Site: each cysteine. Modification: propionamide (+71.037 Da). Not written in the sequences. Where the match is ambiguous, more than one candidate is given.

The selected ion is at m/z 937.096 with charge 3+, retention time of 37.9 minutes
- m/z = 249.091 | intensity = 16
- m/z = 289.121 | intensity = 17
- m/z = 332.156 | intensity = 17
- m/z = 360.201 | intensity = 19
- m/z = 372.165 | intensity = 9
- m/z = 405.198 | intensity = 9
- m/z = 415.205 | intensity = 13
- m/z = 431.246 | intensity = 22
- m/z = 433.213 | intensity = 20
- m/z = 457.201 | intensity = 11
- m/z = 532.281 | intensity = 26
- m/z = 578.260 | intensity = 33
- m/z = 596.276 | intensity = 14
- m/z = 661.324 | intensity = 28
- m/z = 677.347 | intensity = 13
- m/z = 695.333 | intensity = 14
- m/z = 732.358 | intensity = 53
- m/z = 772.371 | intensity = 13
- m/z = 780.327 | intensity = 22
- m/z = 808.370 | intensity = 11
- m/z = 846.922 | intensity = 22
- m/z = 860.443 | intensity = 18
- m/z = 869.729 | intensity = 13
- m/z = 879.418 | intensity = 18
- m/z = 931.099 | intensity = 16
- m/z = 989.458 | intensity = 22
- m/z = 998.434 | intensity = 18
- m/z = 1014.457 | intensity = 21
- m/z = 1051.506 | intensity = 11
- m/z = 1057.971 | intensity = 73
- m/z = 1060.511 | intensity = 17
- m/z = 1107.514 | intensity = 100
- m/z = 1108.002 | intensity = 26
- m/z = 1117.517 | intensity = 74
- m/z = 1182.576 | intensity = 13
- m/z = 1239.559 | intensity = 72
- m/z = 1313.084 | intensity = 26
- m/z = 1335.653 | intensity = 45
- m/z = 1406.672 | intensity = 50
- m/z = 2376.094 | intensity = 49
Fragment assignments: 249.091 (internal M(+15.99)T), 360.201 (y3), 372.165 (internal YHA), 415.205 (b4-H2O), 433.213 (b4), 532.281 (y5), 578.260 (b5-H2O), 596.276 (b5), 661.324 (y6), 695.333 (b6), 732.358 (y7), 772.371 (y15(2+)), 931.099 (p-H2O(3+)), 989.458 (y9), 1014.457 (y18(2+)), 1057.971 (y19(2+)), 1060.511 (y10), 1107.514 (y20(2+)), 1117.517 (y11), 1239.559 (y22(2+)), 1313.084 (y23(2+)), 1335.653 (y13), 1406.672 (y14)
Interpretation: AIM(+15.99)TYVSCFYHAFAGAEQAETAANR (99%)
Modifications: oxidation on M3 | Chemical formula: C123H181N33O39S2 | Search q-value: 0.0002 | Neutral mass: 2808.266 Da | Stretches of unproven order: A1-I2, C8-Y10, F13-A14, E17-Q18, T21-A22, A23-R25

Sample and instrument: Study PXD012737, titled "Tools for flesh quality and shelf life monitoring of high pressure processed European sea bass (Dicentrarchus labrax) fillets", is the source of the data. Sample species: Dicentrarchus labrax. Protease for the digest: trypsin. The peptides were measured on TripleTOF 5600.